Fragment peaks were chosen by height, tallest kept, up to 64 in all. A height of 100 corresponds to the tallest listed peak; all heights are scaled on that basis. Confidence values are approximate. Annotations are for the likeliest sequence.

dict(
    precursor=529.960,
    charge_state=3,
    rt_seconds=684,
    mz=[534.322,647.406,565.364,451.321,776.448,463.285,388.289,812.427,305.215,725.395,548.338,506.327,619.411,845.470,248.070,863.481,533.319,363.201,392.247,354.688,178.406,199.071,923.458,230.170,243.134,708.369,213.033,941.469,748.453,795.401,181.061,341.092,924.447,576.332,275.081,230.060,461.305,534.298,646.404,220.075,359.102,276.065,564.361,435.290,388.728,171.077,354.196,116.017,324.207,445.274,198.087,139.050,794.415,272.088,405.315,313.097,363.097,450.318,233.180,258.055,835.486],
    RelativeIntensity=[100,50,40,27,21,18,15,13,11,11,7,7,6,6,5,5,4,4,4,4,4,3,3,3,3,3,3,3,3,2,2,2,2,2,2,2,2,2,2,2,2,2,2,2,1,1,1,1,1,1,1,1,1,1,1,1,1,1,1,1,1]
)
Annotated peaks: 451.321 (y1 +K(tmtpro)) | 565.364 (y2 +N) | 725.395 (y3 +C(cam)) | 363.201 (y3^2) | 812.427 (y4 +S) | 941.469 (y5 +E) | 392.247 (b1 +(tmtpro)-S) | 463.285 (b2 +A) | 534.322 (b3 +A) | 647.406 (b4 +I) | 776.448 (b5 +E) | 863.481 (b6 +S) | 548.338 (y2-17) | 708.369 (y3-17) | 354.688 (y3-17^2) | 794.415 (y4-18) | 795.401 (y4-17) | 923.458 (y5-18) | 924.447 (y5-17) | 445.274 (b2-18) | 845.470 (b6-18) | 435.290 (a2) | 506.327 (a3) | 619.411 (a4) | 748.453 (a5) | 835.486 (a6) | 220.075 (SC(cam)-28 internal) | 230.060 (SC(cam)-18 internal) | 243.134 (IE internal) | 248.070 (SC(cam) internal) | 275.081 (C(cam)N internal) | 305.215 (cleaved tag)
Best match: (tmtpro)-SAAIESC(cam)NK(tmtpro), probability 0.99
Elemental formula: C54[13C]14H116N14[15N]4O22S
Theoretical neutral mass: 1586.8583 Da
Cleavages seen: 8 of 8
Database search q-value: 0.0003
Protein's organism: Homo sapiens
Observed mass: 1586.858 Da

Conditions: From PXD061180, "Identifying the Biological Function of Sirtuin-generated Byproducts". The sample comes from Homo sapiens. Digested with trypsin. Tandem mass spectra were obtained on Orbitrap Fusion Lumos by means of HCD fragmentation.